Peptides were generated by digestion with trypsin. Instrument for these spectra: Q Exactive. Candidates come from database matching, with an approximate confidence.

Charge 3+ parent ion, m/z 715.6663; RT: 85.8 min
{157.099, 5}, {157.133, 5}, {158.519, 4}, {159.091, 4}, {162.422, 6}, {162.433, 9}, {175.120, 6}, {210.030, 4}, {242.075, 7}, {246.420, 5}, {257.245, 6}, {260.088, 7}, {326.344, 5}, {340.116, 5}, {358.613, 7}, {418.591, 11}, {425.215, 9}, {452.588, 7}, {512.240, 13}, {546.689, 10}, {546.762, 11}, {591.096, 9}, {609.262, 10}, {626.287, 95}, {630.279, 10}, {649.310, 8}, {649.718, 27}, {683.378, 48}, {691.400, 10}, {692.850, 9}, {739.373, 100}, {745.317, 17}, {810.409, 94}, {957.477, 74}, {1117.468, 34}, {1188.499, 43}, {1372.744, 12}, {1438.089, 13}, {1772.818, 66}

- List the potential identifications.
  N[Deamidated]SGISREEQDAFAINSYSR (high)

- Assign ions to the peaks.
  y1 175.120; b3-H2O 242.075; b3 260.088; y3 425.215; y4 512.240; y5-NH3 609.262; y5 626.287; y6 739.373; y7 810.409; y8 957.477; b10 1117.468; b11 1188.499; y15 1772.818

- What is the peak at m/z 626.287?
  The peak at m/z 626.287 is the ion y5, which here means the last 5 residues (NSYSR), charge 1+.